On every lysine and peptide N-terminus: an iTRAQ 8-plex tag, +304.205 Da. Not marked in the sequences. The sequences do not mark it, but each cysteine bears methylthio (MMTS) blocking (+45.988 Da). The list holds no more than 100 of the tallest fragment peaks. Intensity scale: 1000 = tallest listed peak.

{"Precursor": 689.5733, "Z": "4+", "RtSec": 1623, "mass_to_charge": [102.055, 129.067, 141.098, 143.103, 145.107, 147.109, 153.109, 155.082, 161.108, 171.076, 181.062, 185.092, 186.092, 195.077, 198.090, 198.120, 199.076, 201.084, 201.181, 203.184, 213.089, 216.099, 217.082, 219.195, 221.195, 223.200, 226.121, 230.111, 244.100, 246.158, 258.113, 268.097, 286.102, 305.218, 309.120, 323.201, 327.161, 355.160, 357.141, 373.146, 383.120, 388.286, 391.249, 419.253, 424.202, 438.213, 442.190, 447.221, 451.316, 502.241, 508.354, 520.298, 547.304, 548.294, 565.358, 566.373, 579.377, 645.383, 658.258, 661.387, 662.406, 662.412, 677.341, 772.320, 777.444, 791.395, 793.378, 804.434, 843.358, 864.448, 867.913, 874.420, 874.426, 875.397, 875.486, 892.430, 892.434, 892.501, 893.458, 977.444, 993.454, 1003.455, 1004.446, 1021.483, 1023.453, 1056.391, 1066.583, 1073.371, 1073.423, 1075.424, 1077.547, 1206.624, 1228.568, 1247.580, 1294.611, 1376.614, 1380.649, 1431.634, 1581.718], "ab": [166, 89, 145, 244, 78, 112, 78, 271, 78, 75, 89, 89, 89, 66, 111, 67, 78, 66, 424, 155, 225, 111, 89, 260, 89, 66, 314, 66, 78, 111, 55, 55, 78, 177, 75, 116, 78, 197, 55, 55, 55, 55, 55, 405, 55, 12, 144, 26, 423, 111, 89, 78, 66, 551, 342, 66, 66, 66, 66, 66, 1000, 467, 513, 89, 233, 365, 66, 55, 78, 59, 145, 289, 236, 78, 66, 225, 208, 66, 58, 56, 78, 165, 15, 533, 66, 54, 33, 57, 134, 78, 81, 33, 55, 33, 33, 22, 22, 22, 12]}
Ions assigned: 102.055 -> immonium E, 323.201 -> y(3)-NH3 2+, 355.160 -> int(EPGA), 419.253 -> b(1), 442.190 -> int(NTEP), 451.316 -> y(1), 520.298 -> a(2), 548.294 -> b(2), 565.358 -> y(2), 645.383 -> y(3)-NH3, 662.412 -> y(3), 677.341 -> b(3), 777.444 -> y(4), 791.395 -> b(4), 867.913 -> y(14) 2+, 874.420 -> b(5)-H2O, 875.397 -> b(5)-NH3, 892.430 -> b(5), 1003.455 -> b(6)-H2O, 1004.446 -> b(6)-NH3, 1021.483 -> b(6), 1077.547 -> y(7), 1228.568 -> b(9)-H2O, 1380.649 -> y(10)
Sequence: NEENTEPGAESSENADDPNK - secure, 99%
Formula: C97[13C]14H175N31[15N]2O48
Theoretical neutral mass: 2754.2678 Da
Error: -1.3 ppm
Explained intensity: 42%
Cleavages seen: 12 of 19
Protein: Matrin-3 (MATR3, P43243)
Species: Homo sapiens
Neutral mass: 2754.264 Da

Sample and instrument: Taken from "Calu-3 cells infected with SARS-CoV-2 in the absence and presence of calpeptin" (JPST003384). Source species: Homo sapiens. The sample: strain: Calu-3; material: cells. enzyme=trypsin. The peptides were measured on TripleTOF 5600.